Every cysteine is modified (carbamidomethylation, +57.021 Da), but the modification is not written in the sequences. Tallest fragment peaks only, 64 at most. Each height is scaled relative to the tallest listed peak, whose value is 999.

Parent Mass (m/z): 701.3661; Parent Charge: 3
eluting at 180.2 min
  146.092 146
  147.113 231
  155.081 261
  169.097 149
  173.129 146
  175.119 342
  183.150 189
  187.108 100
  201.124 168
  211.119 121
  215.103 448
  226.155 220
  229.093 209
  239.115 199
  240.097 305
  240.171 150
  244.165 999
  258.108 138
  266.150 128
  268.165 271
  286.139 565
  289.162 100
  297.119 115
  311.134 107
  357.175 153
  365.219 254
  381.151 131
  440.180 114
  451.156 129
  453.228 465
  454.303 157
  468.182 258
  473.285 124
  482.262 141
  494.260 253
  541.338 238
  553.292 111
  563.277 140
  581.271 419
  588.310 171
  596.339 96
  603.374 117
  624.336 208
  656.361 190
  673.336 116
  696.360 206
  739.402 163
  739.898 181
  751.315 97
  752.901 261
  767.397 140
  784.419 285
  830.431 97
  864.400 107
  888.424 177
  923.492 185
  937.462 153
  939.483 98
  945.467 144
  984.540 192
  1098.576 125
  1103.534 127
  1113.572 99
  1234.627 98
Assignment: VDAAPGIPPAVESIQDSPLPK as its M+1 isotope (prob. 90%)
Calculated mass: 2100.1103 Da | Matched intensity: 45% | Backbone bonds with an ion: 12 of 20 | Protein match: Tubulin-specific chaperone C (TBCC, Q15814) | Location: 152-172 | Taxon: Homo sapiens | Measured neutral mass: 2101.076 Da (M+1 peak)
Peak labels: 147.113 (y_1) | 187.108 (a_2) | 215.103 (b_2) | 226.155 (y_2-H2O) | 244.165 (y_2) | 258.108 (internal DAA) | 266.150 (internal PPA) | 268.165 (internal PGI) | 286.139 (b_3) | 357.175 (b_4) | 365.219 (internal PGIP) | 454.303 (y_4) | 494.260 (internal PPAVE) | 541.338 (y_5) | 596.339 (a_7) | 624.336 (b_7) | 656.361 (y_6) | 739.402 (y_14(2+)) | 739.898 (y_14(2+) iso1) | 767.397 (y_7-NH3) | 784.419 (y_7) | 984.540 (y_9) | 1113.572 (y_10)

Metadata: Biological source: Homo sapiens. Recorded for this sample: material: cell line; strain: JHOS4. enzyme=trypsin. The spectra were recorded with HCD fragmentation.